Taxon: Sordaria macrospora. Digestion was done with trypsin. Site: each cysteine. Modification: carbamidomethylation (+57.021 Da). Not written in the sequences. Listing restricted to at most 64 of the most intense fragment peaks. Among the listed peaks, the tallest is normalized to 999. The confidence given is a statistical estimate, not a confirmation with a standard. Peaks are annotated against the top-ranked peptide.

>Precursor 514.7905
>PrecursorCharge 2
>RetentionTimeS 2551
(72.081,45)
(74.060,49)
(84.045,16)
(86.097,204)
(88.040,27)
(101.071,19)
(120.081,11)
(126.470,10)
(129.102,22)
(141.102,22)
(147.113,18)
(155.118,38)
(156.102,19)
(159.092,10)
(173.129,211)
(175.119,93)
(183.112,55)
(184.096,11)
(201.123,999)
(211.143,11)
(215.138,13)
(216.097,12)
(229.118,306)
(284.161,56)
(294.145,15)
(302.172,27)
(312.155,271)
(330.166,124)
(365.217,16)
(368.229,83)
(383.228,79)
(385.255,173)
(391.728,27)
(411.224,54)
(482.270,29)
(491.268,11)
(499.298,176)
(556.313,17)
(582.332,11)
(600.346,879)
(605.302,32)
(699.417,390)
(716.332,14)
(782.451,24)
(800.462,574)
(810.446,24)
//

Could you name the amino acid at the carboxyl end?
R (arginine).

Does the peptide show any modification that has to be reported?
No, there is none to report.

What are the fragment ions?
y(1) +R 175.119; y(3) +PI 385.255; y(4) +N 499.298; y(5) +T 600.346; y(6) +V 699.417; y(7) +T 800.462; b(2) +DL 229.118; b(3) +T 330.166; y(3)-17 368.229; y(4)-17 482.270; y(5)-18 582.332; y(7)-18 782.451; y(7)-18^2+ 391.728; b(3)-18 312.155; b(4)-18 411.224; a(1) 88.040; a(2) 201.123; a(3) 302.172; int. PI 211.143; int. LT 215.138; int. TN 216.097; Imm-V 72.081; Imm-T 74.060; Imm-L/I 86.097

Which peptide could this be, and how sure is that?
DLTVTNPIR (firm, 99%)

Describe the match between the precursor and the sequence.
Computed m/z 514.7904, giving +0.2 ppm error.

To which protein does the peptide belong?
Enolase (SMACR_00379, A0A8S8ZQ61), residues 323 to 331.